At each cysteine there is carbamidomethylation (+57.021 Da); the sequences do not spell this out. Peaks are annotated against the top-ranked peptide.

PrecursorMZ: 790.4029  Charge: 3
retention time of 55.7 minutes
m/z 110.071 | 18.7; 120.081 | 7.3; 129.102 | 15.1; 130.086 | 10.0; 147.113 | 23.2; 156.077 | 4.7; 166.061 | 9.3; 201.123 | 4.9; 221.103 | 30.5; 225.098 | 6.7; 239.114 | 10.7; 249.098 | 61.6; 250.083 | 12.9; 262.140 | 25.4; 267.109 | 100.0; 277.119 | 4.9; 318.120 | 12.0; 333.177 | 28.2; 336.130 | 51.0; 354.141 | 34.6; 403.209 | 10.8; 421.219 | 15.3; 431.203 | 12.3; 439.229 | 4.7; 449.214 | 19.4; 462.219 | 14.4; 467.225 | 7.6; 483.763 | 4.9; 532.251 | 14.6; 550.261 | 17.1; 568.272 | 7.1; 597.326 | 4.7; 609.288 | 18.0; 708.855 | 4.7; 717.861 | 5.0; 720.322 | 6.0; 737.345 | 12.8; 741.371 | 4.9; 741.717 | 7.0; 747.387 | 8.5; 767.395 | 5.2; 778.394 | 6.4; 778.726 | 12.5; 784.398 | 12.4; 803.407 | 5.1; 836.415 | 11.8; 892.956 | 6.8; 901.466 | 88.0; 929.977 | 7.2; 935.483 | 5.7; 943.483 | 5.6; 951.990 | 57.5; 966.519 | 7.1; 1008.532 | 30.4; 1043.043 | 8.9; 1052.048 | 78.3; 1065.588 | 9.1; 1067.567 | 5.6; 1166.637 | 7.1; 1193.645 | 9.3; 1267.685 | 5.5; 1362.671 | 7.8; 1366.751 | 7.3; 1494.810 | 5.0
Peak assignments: 110.07 H immonium | 120.08 F immonium | 129.10 y1-H2O+ | 130.09 y1-NH3+ | 147.11 y1+ | 201.12 SI internal | 225.10 HS internal | 239.11 a2+ | 249.10 b2-H2O+ | 262.14 y2+ | 267.11 b2+ | 277.12 FE internal | 333.18 y3+ | 336.13 b3-H2O+ | 354.14 b3+ | 439.23 a4+ | 449.21 b4-H2O+ | 462.22 y4+ | 467.23 b4+ | 550.26 b5-H2O+ | 568.27 b5+ | 609.29 y5+ | 708.86 b13-H2O++ | 717.86 b13++ | 720.32 y6-NH3+ | 737.35 y6+ | 747.39 y20+++ | 767.40 b14++ | 784.40 p-H2O+++ | 803.41 y14++ | 836.42 y7+ | 892.96 y16-NH3++ | 901.47 y16++ | 935.48 y8+ | 943.48 y17-NH3++ | 951.99 y17++ | 1008.53 y18++ | 1043.04 y19-H2O++ | 1052.05 y19++ | 1362.67 y12+
Sequence: EHSITPVSRPAMQVVQFEADK
Probability correct: 99%
Competing matches: n/a
Elemental formula: C103H165N29O33S
Monoisotopic mass: 2368.1845 Da
Precursor mass error: +1.0 ppm
Bond coverage: 15 of 20
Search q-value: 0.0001
Protein match: Trigger factor (tig, A0A857DJN7)
Protein positions: 82-102
Taxon: Dehalobacter restrictus
Precursor neutral mass: 2368.187 Da
Order not shown by the fragments: P6-V7, S8-R9, P10-Q13

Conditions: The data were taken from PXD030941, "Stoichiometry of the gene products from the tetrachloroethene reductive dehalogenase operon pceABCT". Biological source: Dehalobacter restrictus. Digestion enzyme: trypsin. Mass spectrometer: Orbitrap Exploris 480. Fragmentation method: HCD.